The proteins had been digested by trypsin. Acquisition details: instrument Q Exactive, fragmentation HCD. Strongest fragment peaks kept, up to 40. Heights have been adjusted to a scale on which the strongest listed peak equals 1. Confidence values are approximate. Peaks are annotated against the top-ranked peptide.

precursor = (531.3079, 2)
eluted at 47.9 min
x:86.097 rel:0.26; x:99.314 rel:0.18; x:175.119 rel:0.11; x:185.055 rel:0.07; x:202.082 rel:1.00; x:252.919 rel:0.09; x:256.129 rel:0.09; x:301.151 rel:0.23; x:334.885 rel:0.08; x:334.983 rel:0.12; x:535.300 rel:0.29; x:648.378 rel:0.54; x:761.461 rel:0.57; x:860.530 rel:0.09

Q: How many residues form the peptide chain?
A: It contains 9 residues.

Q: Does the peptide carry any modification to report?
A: No reportable modification.

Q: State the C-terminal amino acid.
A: Arginine [R].

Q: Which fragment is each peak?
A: 86.097 -> immonium L/I; 175.119 -> y1+; 185.055 -> b2-NH3+; 202.082 -> b2+; 301.151 -> b3+; 535.300 -> y4+; 648.378 -> y5+; 761.461 -> y6+; 860.530 -> y7+

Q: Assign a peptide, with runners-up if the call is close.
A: SNVLLFNVR
Estimated probability: 99%

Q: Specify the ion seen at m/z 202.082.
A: At m/z 202.082: b2+, corresponding to the first 2 residues (SN), charge 1+.

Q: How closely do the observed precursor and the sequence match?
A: The mass error is -1.6 ppm, as the calculated m/z is 531.3087.

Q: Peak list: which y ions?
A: y1, y4, y5, y6 and y7.